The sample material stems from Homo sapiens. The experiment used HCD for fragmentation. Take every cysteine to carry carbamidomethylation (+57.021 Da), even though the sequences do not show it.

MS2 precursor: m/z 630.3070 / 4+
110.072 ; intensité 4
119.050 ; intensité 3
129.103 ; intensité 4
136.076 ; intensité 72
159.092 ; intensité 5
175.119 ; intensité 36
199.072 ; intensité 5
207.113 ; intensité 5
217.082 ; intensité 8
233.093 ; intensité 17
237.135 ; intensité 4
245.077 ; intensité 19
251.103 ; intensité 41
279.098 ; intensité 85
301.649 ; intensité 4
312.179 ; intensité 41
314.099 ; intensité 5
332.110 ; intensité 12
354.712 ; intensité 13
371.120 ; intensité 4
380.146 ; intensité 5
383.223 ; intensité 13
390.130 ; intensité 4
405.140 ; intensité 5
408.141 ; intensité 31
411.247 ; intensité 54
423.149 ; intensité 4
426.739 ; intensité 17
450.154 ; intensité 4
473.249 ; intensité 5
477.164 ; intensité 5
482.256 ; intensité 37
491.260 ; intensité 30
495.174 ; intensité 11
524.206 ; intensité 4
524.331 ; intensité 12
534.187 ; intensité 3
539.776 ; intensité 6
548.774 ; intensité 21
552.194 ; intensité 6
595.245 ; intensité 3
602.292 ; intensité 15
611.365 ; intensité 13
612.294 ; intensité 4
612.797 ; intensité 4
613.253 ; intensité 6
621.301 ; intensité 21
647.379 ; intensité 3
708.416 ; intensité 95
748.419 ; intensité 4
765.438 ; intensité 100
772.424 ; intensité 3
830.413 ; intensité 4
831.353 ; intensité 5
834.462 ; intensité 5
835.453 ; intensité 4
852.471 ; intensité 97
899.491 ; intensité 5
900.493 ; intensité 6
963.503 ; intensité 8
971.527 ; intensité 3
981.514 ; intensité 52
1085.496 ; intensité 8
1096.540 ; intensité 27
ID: FQQMWISKPEYDEAGPSIVHR (probable, 90%)
Modifications: none
Elemental formula: C114H168N30O33S
Matched intensity: 43%
Backbone bonds with an ion: 7 of 20
Organism: Homo sapiens
Peaks accounted for: 110.07 [imm. H], 136.08 [imm. Y], 159.09 [imm. W], 175.12 [y(1)], 312.18 [y(2)], 354.71 [y(6)++], 383.22 [y(7)++], 390.13 [int. EYD-H2O], 408.14 [int. EYD], 411.25 [y(3)], 524.33 [y(4)], 611.37 [y(5)], 708.42 [y(6)], 748.42 [y(7)-NH3], 765.44 [y(7)]